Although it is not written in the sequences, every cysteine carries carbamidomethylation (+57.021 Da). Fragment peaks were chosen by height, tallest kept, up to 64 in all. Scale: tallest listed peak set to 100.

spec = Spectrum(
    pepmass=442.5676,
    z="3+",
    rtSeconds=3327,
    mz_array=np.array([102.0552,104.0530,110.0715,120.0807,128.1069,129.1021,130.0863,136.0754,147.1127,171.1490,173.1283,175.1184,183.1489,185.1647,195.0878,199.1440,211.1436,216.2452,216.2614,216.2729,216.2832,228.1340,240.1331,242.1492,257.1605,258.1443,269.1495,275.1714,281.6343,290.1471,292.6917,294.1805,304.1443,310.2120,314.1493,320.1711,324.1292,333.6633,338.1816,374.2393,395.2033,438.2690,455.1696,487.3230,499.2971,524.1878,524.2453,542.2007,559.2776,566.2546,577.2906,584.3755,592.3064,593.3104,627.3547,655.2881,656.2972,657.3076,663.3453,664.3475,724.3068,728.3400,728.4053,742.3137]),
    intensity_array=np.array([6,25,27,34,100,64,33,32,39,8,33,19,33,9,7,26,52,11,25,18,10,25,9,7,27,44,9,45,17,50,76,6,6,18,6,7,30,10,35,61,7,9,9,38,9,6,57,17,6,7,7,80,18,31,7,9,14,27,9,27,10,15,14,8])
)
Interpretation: SIHGEMSPIVQK 0.99
Modifications: none; Elemental formula: C57H96N16O18S; Monoisotopic mass: 1324.6809 Da; Backbone bonds with an ion: 9 of 11; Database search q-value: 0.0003; Measured neutral mass: 1324.681 Da; Residues whose order the peaks leave open: S1-H3
Identified fragments: 102.06 [immonium E], 104.05 [immonium M], 110.07 [immonium H], 129.10 [y(1)-H2O], 130.09 [y(1)-NH3], 147.11 [y(1)], 173.13 [a(2)], 183.15 [PI-CO internal], 195.09 [HG internal], 211.14 [PI internal], 228.13 [VQ internal], 257.16 [y(2)-H2O], 258.14 [y(2)-NH3], 275.17 [y(2)], 292.69 [y(5)^2+], 310.21 [PIV internal], 320.17 [b(3)-H2O], 324.13 [HGE internal], 338.18 [b(3)], 374.24 [y(3)], 395.20 [b(4)], 438.27 [PIVQ internal], 455.17 [HGEM internal], 487.32 [y(4)], 524.25 [b(5)], 584.38 [y(5)], 655.29 [b(6)], 663.35 [prec^2+], 724.31 [b(7)-H2O], 742.31 [b(7)]

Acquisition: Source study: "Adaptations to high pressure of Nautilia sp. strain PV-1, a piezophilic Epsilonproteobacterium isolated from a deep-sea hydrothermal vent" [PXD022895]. Biological source: Nautilia sp. PV-1. Digestion: trypsin. Which instrument? Q Exactive HF.